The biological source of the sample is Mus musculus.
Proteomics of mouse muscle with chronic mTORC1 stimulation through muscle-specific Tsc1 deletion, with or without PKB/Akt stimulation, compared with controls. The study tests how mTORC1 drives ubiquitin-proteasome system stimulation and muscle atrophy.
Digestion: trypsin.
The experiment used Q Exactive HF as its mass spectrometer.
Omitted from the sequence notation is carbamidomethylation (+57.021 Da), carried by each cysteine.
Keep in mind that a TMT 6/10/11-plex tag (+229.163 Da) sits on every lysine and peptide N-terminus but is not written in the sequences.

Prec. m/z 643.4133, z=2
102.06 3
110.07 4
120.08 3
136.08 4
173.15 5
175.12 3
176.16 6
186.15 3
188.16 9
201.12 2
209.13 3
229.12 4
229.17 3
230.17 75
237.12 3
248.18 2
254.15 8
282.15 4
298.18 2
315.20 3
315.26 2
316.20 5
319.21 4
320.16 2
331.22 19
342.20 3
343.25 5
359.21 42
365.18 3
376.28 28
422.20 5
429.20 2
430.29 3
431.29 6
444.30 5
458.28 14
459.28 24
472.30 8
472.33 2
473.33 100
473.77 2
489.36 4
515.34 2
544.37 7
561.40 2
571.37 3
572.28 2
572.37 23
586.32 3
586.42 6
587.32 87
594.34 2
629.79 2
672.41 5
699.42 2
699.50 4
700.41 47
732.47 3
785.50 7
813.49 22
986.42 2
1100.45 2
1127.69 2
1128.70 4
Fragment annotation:
- 376.28: y1 +K
- 473.33: y2 +P
- 586.42: y3 +I
- 699.50: y4 +L
- 359.21: b1 +E
- 472.30: b2 +I
- 587.32: b3 +D
- 700.41: b4 +L
- 813.49: b5 +I
- 331.22: a1
- 444.30: a2
- 672.41: a4
- 785.50: a5
- 201.12: ID-CO internal
- 229.12: ID internal
- 342.20: IDL internal
- 102.06: immonium E
- 230.17: cleaved tag
Match: EIDLIPK (prob. 99%)
Mods: only the fixed ones; Elemental formula: C54[13C]8H106N10[15N]2O16; Precursor error: +4.8 ppm; Share of listed intensity explained: 69%; Cleavages seen: 6 of 6; Source protein: WASH complex subunit 2 (Washc2, Q6PGL7); Location: 125-131; Species: Mus musculus; Observed mass: 1284.812 Da